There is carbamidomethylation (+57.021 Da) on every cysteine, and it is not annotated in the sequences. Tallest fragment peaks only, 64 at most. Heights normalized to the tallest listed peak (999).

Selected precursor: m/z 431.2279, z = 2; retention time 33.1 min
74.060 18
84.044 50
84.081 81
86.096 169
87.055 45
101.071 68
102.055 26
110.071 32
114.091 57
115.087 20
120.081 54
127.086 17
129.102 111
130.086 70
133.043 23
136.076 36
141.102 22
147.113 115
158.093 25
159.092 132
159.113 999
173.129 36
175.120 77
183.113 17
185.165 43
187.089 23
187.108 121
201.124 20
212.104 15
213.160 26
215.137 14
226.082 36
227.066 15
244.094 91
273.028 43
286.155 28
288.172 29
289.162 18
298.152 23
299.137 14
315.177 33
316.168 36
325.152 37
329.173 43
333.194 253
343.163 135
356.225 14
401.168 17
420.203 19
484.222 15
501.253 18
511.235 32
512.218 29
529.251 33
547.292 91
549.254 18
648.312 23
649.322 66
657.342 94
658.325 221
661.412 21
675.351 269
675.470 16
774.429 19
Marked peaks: 147.113 y_1 +K, 333.194 y_2 +W, 547.292 y_4 +DV, 675.351 y_5 +Q, 774.429 y_6 +V, 187.108 b_2 +SV, 129.102 y_1-H2O, 130.086 y_1-NH3, 316.168 y_2-NH3, 657.342 y_5-H2O, 658.325 y_5-NH3, 329.173 y_5-H2O++, 159.113 a_2, 244.094 int QD, 286.155 int VW, 343.163 int VQD, 84.044 imm. Q-NH3, 84.081 imm. K-NH3, 101.071 imm. Q, 159.092 imm. W
Match: SVQDVWK
Confidence: 99%
Other candidates: none in contention
Modifications: none
Calculated mass: 860.4392 Da
Error: +2.4 ppm
Cleavages seen: 5 of 6
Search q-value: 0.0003
From protein: Uncharacterized protein (TGME49_315270, A0A125YNA3)
Location: 646-652
Species: Toxoplasma gondii
Residues the ladder does not order: D4-V5

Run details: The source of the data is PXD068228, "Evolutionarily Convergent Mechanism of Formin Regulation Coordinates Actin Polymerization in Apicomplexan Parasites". Material from Toxoplasma gondii ME49 was analysed. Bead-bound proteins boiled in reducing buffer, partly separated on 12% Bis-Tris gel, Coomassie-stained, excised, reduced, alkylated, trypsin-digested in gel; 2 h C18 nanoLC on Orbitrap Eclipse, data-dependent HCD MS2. The sample: strain: ME49; extract: in-gel tryptic digest. Protease for the digest: trypsin. MS/MS acquired on Orbitrap Eclipse.